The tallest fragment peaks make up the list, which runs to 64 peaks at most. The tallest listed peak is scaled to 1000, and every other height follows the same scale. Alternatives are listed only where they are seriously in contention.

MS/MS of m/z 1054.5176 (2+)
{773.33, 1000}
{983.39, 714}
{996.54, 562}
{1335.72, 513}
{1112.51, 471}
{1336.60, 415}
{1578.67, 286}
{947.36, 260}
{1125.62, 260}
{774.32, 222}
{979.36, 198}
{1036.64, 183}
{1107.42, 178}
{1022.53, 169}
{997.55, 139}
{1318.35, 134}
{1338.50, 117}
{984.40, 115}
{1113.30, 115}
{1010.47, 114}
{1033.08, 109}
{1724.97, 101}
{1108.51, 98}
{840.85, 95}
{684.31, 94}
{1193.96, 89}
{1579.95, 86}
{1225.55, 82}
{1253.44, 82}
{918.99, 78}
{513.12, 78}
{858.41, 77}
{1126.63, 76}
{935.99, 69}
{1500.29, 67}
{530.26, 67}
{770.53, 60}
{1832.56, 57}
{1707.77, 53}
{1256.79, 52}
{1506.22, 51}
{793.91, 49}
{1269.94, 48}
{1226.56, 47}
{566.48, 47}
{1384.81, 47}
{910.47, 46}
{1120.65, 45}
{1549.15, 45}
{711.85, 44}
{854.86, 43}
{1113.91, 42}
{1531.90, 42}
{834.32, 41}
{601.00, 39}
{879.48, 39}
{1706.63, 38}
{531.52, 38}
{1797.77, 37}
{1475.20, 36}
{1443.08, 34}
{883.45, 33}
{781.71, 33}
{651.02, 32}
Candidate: TNGKEPE[+14.0157]LLEPIPYEFM[+15.9949]A
Confidence: good
Also possible: nothing close
Modified residues: methylation on E7 and oxidation on M17 | Molecular formula: C96H146N20O31S | Monoisotopic mass: 2107.0184 Da | Precursor error: +1.1 ppm | Backbone bonds with an ion: 10 of 17 | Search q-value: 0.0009 | Protein: Large ribosomal subunit protein eL21 (RPL21, P46778) | Residues: 143-160 | Observed mass: 2107.021 Da
Fragment ions: 513.12 y4; 530.26 b5; 773.33 y6; 774.32 y6 13C; 883.45 b8; 947.36 y16(2+); 983.39 y8; 984.40 y8 13C; 996.54 b9; 997.55 b9 13C; 1010.47 b17(2+); 1112.51 y9; 1125.62 b10; 1126.63 b10 13C; 1225.55 y10; 1226.56 y10 13C; 1335.72 b12; 1336.60 b12 13C; 1338.50 y11; 1578.67 y13; 1724.97 b15

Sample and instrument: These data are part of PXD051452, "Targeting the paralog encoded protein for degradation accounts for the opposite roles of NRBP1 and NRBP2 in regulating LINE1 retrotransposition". Origin (species): Homo sapiens. CHAPS lysis, anti-NRBP1/2 or IgG immunoprecipitation on Protein G Dynabeads, 4–12% Bis-Tris gel, in-gel trypsin digestion; nanoLC C18 on LTQ Orbitrap XL (TOP5) or Orbitrap Elite (TOP25), data-dependent acquisition. Protein digestion was performed with trypsin. The fragment scans are low resolution (about ±0.5 m/z).